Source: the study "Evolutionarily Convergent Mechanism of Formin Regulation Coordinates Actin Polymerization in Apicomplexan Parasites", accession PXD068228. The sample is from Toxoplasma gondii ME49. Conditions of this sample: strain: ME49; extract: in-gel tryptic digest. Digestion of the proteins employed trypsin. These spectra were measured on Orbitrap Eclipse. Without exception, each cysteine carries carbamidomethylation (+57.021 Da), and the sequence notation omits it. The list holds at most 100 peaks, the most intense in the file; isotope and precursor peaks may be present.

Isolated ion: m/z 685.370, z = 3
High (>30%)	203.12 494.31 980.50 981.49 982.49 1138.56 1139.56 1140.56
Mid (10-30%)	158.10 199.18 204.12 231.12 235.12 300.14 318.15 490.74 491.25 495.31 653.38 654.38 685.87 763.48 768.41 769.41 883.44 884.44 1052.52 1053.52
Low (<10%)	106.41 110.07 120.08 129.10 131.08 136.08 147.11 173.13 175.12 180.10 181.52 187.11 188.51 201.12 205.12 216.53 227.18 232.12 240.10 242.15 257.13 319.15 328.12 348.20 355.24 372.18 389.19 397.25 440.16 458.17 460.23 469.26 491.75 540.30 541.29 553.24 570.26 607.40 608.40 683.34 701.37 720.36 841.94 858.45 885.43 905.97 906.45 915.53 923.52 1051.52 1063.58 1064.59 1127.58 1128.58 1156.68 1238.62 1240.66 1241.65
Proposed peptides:
1) IIQQMSILM(ox)GCGVLPHLK (prob. 0.99)
Modifications: oxidation on M9
Elemental formula: C90H156N24O24S3
Explained intensity: 17%
Bonds covered: 11 of 17
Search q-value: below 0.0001
Source protein: U2 small nuclear ribonucleoprotein family protein, putative (TGME49_205010, S8F8W2)
Order not fixed by the main ion series: Q4-S6, M9-G10, G12-V13, H16-L17
Annotation: 147.11 is y1+ | 397.25 is y3+ | 494.31 is y4+ | 607.40 is y5+ | 763.48 is y7+ | 923.52 is y8+ | 1127.58 is y10+ | 1240.66 is y11+ | 227.18 is b2+ | 355.24 is b3+ | 701.37 is b6+ | 129.10 is y1-H2O+ | 1063.58 is y10-CH4SO+ | 841.94 is y15-NH3++ | 905.97 is y16-NH3++ | 199.18 is a2+ | 110.07 is H immonium | 495.31 is y4+ isotope | 608.40 is y5+ isotope | 1128.58 is y10+ isotope